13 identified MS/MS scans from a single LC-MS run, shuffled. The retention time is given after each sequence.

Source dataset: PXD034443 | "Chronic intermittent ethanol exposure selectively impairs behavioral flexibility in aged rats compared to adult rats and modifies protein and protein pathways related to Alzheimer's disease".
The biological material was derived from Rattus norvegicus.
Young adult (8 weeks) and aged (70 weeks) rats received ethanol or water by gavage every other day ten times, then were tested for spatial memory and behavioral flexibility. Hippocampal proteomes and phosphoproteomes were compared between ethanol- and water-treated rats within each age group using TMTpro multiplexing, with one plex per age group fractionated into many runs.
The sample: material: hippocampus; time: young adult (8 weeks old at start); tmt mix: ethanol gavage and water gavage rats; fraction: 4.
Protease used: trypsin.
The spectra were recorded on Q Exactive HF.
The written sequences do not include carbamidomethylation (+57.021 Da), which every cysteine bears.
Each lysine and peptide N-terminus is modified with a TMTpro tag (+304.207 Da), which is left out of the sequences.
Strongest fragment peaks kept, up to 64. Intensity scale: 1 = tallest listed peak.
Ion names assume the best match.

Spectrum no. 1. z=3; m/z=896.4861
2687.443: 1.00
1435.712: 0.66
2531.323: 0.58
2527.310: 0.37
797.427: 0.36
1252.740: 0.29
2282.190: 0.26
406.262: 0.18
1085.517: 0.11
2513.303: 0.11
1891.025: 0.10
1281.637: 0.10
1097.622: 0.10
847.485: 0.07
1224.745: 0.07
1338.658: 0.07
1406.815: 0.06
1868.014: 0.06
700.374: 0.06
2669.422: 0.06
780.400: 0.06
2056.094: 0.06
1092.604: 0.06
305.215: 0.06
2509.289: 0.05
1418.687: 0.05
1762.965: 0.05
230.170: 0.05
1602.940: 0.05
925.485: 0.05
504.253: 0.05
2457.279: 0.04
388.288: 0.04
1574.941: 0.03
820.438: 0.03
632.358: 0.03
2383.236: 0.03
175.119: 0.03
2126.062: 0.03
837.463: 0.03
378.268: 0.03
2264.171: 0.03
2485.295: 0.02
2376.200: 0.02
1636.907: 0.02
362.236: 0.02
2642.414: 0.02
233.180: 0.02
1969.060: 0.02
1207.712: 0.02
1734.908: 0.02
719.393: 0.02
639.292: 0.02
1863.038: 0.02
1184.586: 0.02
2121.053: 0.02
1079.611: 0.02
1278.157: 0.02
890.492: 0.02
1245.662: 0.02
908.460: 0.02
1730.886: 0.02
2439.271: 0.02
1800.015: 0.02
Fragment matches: 175.12 -> y1, 504.25 -> y4, 700.37 -> y6, 797.43 -> y7, 925.49 -> y8, 1085.52 -> y9, 1184.59 -> y10, 1281.64 -> y11, 1338.66 -> y12, 1435.71 -> y13, 1868.01 -> y14, 1969.06 -> y15, 2056.09 -> y16, 2282.19 -> y18, 406.26 -> b1, 632.36 -> b3, 719.39 -> b4, 820.44 -> b5, 1252.74 -> b6, 1406.82 -> b8, 1602.94 -> b10, 1762.97 -> b11, 1891.03 -> b12, 1092.60 -> b15^2, 780.40 -> y7-NH3, 908.46 -> y8-NH3, 1418.69 -> y13-NH3, 2264.17 -> y18-H2O, 378.27 -> a1, 1224.75 -> a6, 1574.94 -> a10, 1863.04 -> a12, 2687.44 -> parent, 639.29 -> int PGPVCQ, 847.49 -> int PESTK, 305.22 -> cleaved tag
Candidate peptides:
1. TPESTKPGPVCQPPVSQNR (confidence 0.99)
RT: 47.6 min

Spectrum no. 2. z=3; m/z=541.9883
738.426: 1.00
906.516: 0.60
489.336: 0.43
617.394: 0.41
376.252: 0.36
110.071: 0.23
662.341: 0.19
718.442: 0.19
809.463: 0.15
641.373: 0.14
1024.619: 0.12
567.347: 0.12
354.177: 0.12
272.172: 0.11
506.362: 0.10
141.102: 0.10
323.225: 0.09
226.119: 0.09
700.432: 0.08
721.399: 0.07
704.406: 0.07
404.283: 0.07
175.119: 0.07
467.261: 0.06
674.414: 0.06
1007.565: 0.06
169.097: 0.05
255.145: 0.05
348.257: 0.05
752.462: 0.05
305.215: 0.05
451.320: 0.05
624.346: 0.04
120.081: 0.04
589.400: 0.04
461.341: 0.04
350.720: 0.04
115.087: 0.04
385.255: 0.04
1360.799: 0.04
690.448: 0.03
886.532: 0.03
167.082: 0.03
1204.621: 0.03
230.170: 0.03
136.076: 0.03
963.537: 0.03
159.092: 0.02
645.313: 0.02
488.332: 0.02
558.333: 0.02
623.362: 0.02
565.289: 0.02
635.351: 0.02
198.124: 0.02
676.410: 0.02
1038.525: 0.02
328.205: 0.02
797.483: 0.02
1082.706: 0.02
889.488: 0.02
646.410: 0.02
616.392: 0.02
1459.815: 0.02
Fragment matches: 175.12 -> y1, 272.17 -> y2, 385.26 -> y3, 641.37 -> y5, 738.43 -> y6, 809.46 -> y7, 906.52 -> y8, 1007.57 -> y9, 376.25 -> b1, 489.34 -> b2, 617.39 -> b3, 718.44 -> b4, 886.53 -> b6, 255.15 -> y2-NH3, 624.35 -> y5-NH3, 721.40 -> y6-NH3, 889.49 -> y8-NH3, 700.43 -> b4-H2O, 797.48 -> b5-H2O, 348.26 -> a1, 461.34 -> a2, 589.40 -> a3, 690.45 -> a4, 141.10 -> int PA-CO, 169.10 -> int PA, 198.12 -> int PQ-CO, 226.12 -> int PQ, 354.18 -> int PQQ, 467.26 -> int PQQI, 635.35 -> int PAPQQI, 305.22 -> cleaved tag
Candidate peptides:
1. ALQTPAPQQIPR (confidence 0.99)
RT: 61.5 min

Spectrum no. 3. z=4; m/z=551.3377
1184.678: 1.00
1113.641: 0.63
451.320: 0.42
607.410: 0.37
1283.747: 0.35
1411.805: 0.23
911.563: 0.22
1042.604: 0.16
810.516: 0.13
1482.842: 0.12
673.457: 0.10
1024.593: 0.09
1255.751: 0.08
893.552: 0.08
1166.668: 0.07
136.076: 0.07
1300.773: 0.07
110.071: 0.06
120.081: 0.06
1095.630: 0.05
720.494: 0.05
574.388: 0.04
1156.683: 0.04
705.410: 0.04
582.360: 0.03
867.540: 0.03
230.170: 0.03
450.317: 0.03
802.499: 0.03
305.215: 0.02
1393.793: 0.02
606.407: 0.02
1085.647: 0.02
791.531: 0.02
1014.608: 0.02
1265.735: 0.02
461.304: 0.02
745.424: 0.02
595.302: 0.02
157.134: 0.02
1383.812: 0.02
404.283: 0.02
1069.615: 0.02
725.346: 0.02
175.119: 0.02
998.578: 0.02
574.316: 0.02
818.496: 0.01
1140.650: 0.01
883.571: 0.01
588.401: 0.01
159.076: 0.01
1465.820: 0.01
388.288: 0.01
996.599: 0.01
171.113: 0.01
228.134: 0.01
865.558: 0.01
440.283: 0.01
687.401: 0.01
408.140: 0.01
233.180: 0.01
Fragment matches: 451.32 -> y1, 607.41 -> y3, 720.49 -> y4, 791.53 -> y5, 461.30 -> b2, 574.39 -> b3, 673.46 -> b4, 810.52 -> b5, 911.56 -> b6, 1042.60 -> b7, 1113.64 -> b8, 1184.68 -> b9, 1283.75 -> b10, 1411.81 -> b11, 1482.84 -> b12, 893.55 -> b6-H2O, 1024.59 -> b7-H2O, 1095.63 -> b8-H2O, 1166.67 -> b9-H2O, 1265.74 -> b10-H2O, 1393.79 -> b11-H2O, 1465.82 -> b12-NH3, 883.57 -> a6, 1014.61 -> a7, 1085.65 -> a8, 1156.68 -> a9, 1255.75 -> a10, 1383.81 -> a11, 171.11 -> int AV, 228.13 -> int VQ, 110.07 -> imm. H, 305.22 -> cleaved tag
Candidate peptides:
1. GVIVHTMAAVQALGVK (confidence 0.99)
RT: 91.1 min

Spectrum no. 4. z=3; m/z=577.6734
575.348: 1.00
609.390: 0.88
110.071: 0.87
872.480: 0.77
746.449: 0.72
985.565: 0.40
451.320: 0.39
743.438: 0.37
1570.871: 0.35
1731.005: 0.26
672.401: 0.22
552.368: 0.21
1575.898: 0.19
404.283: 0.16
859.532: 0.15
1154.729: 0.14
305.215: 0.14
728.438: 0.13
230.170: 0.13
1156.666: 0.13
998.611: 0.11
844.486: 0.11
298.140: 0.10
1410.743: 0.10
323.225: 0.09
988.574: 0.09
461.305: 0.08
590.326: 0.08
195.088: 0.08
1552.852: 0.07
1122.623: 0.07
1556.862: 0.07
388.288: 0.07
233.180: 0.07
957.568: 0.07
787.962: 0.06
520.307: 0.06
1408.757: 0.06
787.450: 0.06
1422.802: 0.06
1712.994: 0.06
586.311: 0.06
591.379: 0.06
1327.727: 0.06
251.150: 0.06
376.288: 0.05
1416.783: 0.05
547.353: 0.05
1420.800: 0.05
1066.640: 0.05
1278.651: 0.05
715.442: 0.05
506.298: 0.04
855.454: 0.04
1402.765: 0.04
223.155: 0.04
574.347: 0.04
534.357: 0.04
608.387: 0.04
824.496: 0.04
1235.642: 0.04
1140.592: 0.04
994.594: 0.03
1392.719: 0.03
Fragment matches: 451.32 -> y1, 552.37 -> y2, 609.39 -> y3, 746.45 -> y4, 859.53 -> y5, 988.57 -> y6, 1156.67 -> y8, 1327.73 -> y10, 404.28 -> b1, 461.31 -> b2, 575.35 -> b3, 672.40 -> b4, 743.44 -> b5, 872.48 -> b6, 985.57 -> b7, 1122.62 -> b8, 590.33 -> b9^2, 534.36 -> y2-H2O, 591.38 -> y3-H2O, 728.44 -> y4-H2O, 855.45 -> b6-NH3, 376.29 -> a1, 547.35 -> a3, 715.44 -> a5, 844.49 -> a6, 957.57 -> a7, 1731.01 -> parent, 195.09 -> int HG, 223.16 -> int LH-CO, 251.15 -> int LH, 298.14 -> int PAE, 110.07 -> imm. H, 305.22 -> cleaved tag
Candidate peptides:
1. VGNPAELHGTK (confidence 0.99)
RT: 45.3 min

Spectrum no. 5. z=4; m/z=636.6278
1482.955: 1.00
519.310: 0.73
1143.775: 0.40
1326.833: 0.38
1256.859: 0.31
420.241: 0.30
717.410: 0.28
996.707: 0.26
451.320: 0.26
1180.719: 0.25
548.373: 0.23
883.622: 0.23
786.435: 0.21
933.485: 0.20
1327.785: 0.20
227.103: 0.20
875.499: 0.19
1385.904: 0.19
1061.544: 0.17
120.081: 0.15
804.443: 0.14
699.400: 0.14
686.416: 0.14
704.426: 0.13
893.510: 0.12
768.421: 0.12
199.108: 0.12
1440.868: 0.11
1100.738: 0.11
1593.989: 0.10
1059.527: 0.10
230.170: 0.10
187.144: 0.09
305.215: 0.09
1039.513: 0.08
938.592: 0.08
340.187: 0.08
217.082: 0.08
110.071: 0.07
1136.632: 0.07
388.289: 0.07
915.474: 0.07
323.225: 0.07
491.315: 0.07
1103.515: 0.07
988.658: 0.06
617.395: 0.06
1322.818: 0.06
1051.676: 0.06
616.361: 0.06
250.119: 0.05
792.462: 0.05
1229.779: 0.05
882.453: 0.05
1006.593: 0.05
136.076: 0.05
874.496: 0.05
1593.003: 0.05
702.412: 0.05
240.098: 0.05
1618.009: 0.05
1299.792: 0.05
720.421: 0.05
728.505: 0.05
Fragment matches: 451.32 -> y1, 883.62 -> y2, 996.71 -> y3, 1143.78 -> y4, 1256.86 -> y5, 1385.90 -> y6, 1482.96 -> y7, 420.24 -> b1, 519.31 -> b2, 616.36 -> b3, 717.41 -> b4, 804.44 -> b5, 933.49 -> b6, 1061.54 -> b7, 1593.00 -> y8-H2O, 1593.99 -> y8-NH3, 699.40 -> b4-H2O, 786.44 -> b5-H2O, 915.47 -> b6-H2O, 491.32 -> a2, 199.11 -> int PT, 217.08 -> int SE, 227.10 -> int PE, 340.19 -> int PEL, 120.08 -> imm. F, 305.22 -> cleaved tag
Candidate peptides:
1. DVPTSEQPELFLKK (confidence 0.99)
RT: 81.0 min

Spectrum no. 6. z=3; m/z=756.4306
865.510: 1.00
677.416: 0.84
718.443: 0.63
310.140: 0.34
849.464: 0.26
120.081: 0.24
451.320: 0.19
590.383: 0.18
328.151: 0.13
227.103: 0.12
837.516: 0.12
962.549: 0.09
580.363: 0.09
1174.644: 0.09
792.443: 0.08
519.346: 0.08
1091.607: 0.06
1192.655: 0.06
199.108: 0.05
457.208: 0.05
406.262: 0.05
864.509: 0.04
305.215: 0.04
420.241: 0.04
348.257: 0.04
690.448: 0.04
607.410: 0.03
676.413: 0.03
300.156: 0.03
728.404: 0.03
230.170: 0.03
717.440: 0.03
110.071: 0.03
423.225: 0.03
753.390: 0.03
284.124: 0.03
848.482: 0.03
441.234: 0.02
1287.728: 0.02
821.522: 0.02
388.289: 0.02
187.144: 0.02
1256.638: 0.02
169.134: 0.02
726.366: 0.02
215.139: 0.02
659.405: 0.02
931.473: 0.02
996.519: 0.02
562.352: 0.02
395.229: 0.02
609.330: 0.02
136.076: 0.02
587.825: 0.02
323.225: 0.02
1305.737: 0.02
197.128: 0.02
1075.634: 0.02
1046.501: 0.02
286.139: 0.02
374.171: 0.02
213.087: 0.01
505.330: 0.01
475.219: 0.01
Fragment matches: 451.32 -> y1, 580.36 -> y2, 677.42 -> y3, 792.44 -> y4, 849.46 -> y5, 1075.63 -> y7, 406.26 -> b1, 519.35 -> b2, 590.38 -> b3, 718.44 -> b4, 865.51 -> b5, 1091.61 -> b7, 1192.66 -> b8, 1305.74 -> b9, 562.35 -> y2-H2O, 659.41 -> y3-H2O, 848.48 -> b5-NH3, 1174.64 -> b8-H2O, 1287.73 -> b9-H2O, 690.45 -> a4, 837.52 -> a5, 187.14 -> int TL-CO, 197.13 -> int TL-H2O, 199.11 -> int PE-CO, 213.09 -> int DP, 215.14 -> int TL, 227.10 -> int PE, 286.14 -> int LGD, 310.14 -> int PET-H2O, 328.15 -> int PET, 374.17 -> int FPE, 441.23 -> int PETL, 475.22 -> int FPET, 120.08 -> imm. F, 305.22 -> cleaved tag
Candidate peptides:
1. TLAQFPETLLGDPEK (confidence 0.99)
RT: 100.1 min

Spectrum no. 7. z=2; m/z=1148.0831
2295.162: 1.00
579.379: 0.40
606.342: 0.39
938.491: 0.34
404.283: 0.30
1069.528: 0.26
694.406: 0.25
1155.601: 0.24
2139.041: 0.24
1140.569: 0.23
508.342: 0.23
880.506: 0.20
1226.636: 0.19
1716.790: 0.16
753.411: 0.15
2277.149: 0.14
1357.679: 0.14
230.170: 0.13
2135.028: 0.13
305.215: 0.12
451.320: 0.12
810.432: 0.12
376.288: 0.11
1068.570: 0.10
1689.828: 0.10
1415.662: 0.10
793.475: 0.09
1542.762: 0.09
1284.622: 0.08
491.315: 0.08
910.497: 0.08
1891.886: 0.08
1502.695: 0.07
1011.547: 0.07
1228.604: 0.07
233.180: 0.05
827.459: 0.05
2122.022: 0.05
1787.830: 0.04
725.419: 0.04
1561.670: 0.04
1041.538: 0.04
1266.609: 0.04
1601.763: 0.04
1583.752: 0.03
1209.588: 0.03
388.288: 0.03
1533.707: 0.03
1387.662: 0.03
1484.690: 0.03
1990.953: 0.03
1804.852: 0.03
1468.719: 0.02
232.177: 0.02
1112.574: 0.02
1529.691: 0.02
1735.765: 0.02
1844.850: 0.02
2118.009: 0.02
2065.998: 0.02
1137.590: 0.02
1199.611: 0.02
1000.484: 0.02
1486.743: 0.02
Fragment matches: 451.32 -> y1, 508.34 -> y2, 579.38 -> y3, 694.41 -> y4, 793.48 -> y5, 880.51 -> y6, 1011.55 -> y7, 1068.57 -> y8, 1155.60 -> y9, 1226.64 -> y10, 1357.68 -> y11, 1542.76 -> y13, 1689.83 -> y14, 1804.85 -> y15, 1891.89 -> y16, 404.28 -> b1, 491.32 -> b2, 606.34 -> b3, 753.41 -> b4, 810.43 -> b5, 938.49 -> b6, 1069.53 -> b7, 1140.57 -> b8, 1284.62 -> b10, 1415.66 -> b11, 1502.70 -> b12, 1601.76 -> b13, 1716.79 -> b14, 1787.83 -> b15, 1844.85 -> b16, 1137.59 -> y9-H2O, 1468.72 -> y12-NH3, 1209.59 -> b9-H2O, 1266.61 -> b10-H2O, 1484.69 -> b12-H2O, 1583.75 -> b13-H2O, 376.29 -> a1, 725.42 -> a4, 910.50 -> a6, 1041.54 -> a7, 1112.57 -> a8, 1387.66 -> a11, 2295.16 -> parent, 305.22 -> cleaved tag
Candidate peptides:
1. VSDFGQMASGMSVDAGK (confidence 0.99)
RT: 86.5 min

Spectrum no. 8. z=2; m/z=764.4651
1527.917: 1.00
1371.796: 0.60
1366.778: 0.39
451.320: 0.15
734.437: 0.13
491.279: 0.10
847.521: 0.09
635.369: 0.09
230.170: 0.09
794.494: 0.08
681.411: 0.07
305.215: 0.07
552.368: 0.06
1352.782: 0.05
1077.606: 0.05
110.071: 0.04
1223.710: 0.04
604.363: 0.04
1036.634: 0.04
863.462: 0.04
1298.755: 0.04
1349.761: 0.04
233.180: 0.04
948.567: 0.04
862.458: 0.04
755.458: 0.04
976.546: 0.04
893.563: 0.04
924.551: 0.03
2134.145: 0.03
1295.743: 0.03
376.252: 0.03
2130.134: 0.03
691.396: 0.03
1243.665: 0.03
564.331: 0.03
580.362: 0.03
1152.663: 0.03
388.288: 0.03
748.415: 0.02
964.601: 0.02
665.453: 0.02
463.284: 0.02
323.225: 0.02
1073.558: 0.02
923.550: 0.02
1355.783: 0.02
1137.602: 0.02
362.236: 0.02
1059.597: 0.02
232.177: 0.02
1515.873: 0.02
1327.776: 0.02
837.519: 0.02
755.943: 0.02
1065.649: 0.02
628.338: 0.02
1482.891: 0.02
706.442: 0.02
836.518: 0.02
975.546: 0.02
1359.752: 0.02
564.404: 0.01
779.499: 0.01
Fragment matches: 451.32 -> y1, 580.36 -> y2, 681.41 -> y3, 794.49 -> y4, 893.56 -> y5, 964.60 -> y6, 1065.65 -> y7, 362.24 -> b1, 463.28 -> b2, 564.33 -> b3, 635.37 -> b4, 734.44 -> b5, 847.52 -> b6, 948.57 -> b7, 1077.61 -> b8, 1059.60 -> b8-H2O, 706.44 -> a5, 755.46 -> parent-H2O^2, 1527.92 -> parent, 305.22 -> cleaved tag
Candidate peptides:
1. GTTAVLTEK (confidence 0.99)
RT: 59.7 min

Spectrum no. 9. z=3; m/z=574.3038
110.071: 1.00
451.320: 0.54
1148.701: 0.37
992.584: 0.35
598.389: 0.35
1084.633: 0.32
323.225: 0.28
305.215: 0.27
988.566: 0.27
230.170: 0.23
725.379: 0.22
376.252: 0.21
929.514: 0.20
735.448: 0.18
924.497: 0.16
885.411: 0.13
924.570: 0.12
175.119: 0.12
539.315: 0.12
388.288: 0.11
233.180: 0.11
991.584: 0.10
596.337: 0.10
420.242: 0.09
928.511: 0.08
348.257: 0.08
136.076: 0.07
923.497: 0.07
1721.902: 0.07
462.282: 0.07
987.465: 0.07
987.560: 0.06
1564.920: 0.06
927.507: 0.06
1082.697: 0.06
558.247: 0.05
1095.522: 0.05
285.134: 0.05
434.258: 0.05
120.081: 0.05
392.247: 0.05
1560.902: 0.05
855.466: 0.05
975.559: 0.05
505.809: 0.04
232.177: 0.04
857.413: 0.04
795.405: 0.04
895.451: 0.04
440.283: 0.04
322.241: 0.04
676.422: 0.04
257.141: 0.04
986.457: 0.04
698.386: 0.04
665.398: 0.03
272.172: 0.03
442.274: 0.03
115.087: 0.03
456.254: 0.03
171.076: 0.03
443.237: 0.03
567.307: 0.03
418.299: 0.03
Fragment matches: 451.32 -> y1, 598.39 -> y2, 735.45 -> y3, 376.25 -> b1, 539.32 -> b2, 596.34 -> b3, 725.38 -> b4, 885.41 -> b5, 986.46 -> b6, 348.26 -> a1, 857.41 -> a5, 110.07 -> imm. H, 120.08 -> imm. F, 136.08 -> imm. Y, 305.22 -> cleaved tag
Candidate peptides:
1. AYGECTHFK (confidence 0.99)
RT: 44.9 min

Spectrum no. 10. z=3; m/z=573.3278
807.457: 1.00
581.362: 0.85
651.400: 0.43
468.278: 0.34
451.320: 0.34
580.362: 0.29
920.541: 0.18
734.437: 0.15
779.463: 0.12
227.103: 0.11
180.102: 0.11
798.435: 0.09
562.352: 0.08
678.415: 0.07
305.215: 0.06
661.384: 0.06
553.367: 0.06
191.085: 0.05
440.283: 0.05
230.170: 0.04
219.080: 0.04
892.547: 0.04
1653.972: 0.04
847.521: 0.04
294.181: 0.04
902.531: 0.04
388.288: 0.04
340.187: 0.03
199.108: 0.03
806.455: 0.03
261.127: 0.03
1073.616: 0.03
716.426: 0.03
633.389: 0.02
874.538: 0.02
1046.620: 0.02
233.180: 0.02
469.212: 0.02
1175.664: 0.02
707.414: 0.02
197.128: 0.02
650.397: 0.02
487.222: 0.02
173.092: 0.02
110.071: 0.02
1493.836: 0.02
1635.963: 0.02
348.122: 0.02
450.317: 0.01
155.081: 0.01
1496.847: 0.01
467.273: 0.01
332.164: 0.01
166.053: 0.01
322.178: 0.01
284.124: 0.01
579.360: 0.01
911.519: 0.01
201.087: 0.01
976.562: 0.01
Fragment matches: 451.32 -> y1, 580.36 -> y2, 651.40 -> y3, 798.44 -> y4, 911.52 -> y5, 468.28 -> b1, 581.36 -> b2, 678.42 -> b3, 807.46 -> b4, 920.54 -> b5, 562.35 -> y2-H2O, 633.39 -> y3-H2O, 734.44 -> y4-CH4SO, 847.52 -> y5-CH4SO, 976.56 -> y6-CH4SO, 1073.62 -> y7-CH4SO, 902.53 -> b5-H2O, 440.28 -> a1, 553.37 -> a2, 779.46 -> a4, 892.55 -> a5, 173.09 -> int AE-CO, 191.09 -> int M(ox)A-CO, 199.11 -> int PE-CO, 201.09 -> int AE, 219.08 -> int M(ox)A, 227.10 -> int PE, 261.13 -> int LM(ox), 322.18 -> int LPE-H2O, 332.16 -> int LM(ox)A, 340.19 -> int LPE, 348.12 -> int M(ox)AE, 487.22 -> int PELM(ox), 305.22 -> cleaved tag
Candidate peptides:
1. YLPELM(ox)AEK (confidence 0.99)
RT: 81.4 min

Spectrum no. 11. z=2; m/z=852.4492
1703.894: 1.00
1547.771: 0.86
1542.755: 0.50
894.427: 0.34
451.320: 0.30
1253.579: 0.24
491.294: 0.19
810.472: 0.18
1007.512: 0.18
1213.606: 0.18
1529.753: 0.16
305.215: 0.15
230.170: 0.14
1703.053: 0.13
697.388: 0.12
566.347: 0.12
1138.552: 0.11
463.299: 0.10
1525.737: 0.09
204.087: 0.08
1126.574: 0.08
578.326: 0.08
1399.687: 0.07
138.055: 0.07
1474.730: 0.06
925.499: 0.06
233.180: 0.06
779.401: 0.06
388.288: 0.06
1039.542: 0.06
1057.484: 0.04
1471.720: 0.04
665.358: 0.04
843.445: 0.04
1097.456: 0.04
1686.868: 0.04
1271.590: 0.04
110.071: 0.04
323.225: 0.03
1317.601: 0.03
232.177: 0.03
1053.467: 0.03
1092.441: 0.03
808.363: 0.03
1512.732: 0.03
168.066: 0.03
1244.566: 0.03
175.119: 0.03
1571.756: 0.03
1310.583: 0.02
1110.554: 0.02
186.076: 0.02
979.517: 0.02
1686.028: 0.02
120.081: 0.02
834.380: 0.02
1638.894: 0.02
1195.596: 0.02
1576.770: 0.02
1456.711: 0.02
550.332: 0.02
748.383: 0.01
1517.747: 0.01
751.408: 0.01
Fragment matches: 451.32 -> y1, 566.35 -> y2, 697.39 -> y3, 810.47 -> y4, 925.50 -> y5, 1039.54 -> y6, 1126.57 -> y7, 1213.61 -> y8, 491.29 -> b1, 578.33 -> b2, 665.36 -> b3, 779.40 -> b4, 894.43 -> b5, 1007.51 -> b6, 1138.55 -> b7, 1253.58 -> b8, 1195.60 -> y8-H2O, 463.30 -> a1, 550.33 -> a2, 751.41 -> a4, 979.52 -> a6, 1110.55 -> a7, 843.45 -> parent-H2O^2, 1703.89 -> parent, 305.22 -> cleaved tag
Candidate peptides:
1. WSSNDLMDK (confidence 0.99)
RT: 77.1 min

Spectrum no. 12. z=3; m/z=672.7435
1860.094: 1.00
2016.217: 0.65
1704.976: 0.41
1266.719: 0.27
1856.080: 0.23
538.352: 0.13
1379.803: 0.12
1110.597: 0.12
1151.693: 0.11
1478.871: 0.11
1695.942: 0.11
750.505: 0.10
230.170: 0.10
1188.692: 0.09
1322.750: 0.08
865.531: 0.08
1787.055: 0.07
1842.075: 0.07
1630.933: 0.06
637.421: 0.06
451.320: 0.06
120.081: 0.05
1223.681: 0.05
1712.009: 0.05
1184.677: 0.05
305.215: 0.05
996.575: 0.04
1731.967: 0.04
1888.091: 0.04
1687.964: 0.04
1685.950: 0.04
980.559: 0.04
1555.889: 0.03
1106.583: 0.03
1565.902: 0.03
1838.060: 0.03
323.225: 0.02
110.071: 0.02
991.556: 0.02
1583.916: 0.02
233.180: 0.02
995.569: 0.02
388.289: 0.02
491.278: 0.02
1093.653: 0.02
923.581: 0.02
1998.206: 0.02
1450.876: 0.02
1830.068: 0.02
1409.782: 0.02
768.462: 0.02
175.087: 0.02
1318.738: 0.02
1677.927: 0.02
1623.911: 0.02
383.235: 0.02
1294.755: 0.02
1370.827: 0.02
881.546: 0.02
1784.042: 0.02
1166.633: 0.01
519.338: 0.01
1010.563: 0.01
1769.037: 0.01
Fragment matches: 451.32 -> y1, 538.35 -> y2, 637.42 -> y3, 750.51 -> y4, 865.53 -> y5, 980.56 -> y6, 491.28 -> b2, 923.58 -> b3, 1151.69 -> b5, 1266.72 -> b6, 1379.80 -> b7, 1478.87 -> b8, 1565.90 -> b9, 1450.88 -> a8, 2016.22 -> parent, 305.22 -> cleaved tag
Candidate peptides:
1. GEKLDDLVSK (confidence 0.99)
RT: 69.8 min

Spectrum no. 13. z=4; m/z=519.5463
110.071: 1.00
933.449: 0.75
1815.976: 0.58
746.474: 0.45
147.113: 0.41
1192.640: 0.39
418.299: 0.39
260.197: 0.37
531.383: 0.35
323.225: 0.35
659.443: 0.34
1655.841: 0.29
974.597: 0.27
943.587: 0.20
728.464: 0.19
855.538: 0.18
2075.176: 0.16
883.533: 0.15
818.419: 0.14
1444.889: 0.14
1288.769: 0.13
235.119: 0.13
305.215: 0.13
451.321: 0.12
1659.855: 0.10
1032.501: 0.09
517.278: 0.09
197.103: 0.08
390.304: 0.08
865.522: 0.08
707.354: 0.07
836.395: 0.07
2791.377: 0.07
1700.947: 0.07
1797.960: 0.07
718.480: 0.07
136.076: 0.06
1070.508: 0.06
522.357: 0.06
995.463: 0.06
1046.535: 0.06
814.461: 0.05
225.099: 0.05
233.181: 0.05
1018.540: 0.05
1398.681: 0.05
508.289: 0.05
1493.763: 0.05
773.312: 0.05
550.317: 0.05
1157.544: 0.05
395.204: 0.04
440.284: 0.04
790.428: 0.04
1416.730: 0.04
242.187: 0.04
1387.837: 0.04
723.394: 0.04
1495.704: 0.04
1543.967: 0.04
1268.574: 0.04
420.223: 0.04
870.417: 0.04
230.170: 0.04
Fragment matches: 451.32 -> y1, 1192.64 -> y8, 1416.73 -> y10, 418.30 -> b1, 531.38 -> b2, 659.44 -> b3, 746.47 -> b4, 883.53 -> b5, 728.46 -> b4-H2O, 865.52 -> b5-H2O, 1493.76 -> b11-H2O, 390.30 -> a1, 718.48 -> a4, 855.54 -> a5, 2075.18 -> parent, 110.07 -> imm. H, 305.22 -> cleaved tag
Candidate peptides:
1. LIQSHPESAEDLK (confidence 0.99)
RT: 45.3 min